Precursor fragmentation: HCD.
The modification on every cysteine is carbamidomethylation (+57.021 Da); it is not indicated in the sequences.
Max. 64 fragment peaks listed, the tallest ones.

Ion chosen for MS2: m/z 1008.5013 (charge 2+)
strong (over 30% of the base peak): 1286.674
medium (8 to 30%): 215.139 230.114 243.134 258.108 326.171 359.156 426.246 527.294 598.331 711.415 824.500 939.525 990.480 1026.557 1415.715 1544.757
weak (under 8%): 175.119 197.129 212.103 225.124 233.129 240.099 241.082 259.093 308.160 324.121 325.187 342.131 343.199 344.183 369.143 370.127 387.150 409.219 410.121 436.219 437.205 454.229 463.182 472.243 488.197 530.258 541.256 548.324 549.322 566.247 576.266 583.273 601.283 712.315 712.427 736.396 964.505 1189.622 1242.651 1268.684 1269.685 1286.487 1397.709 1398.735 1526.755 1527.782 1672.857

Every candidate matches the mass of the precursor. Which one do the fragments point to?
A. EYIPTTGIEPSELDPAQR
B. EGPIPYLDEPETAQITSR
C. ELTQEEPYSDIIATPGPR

Option C.

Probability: 99%
What each peak is: {"175.119": "y1", "212.103": "int TQ-H2O", "215.139": "a2", "225.124": "b2-H2O", "230.114": "int TQ", "240.099": "int QE-H2O", "241.082": "int EE-H2O", "243.134": "b2", "258.108": "int QE", "259.093": "int EE", "325.187": "int LTQ-H2O", "326.171": "b3-H2O", "343.199": "int LTQ", "344.183": "b3", "359.156": "int TQE", "369.143": "int QEE-H2O", "387.150": "int QEE", "409.219": "y4-NH3", "426.246": "y4", "454.229": "b4-H2O", "463.182": "int PYSD", "472.243": "b4", "488.197": "int TQEE", "527.294": "y5", "576.266": "int PYSDI", "583.273": "b5-H2O", "598.331": "y6", "601.283": "b5", "711.415": "y7", "712.315": "b6-H2O", "824.500": "y8", "939.525": "y9", "1026.557": "y10", "1189.622": "y11", "1286.674": "y12", "1397.709": "y13-H2O", "1415.715": "y13", "1526.755": "y14-H2O", "1544.757": "y14"}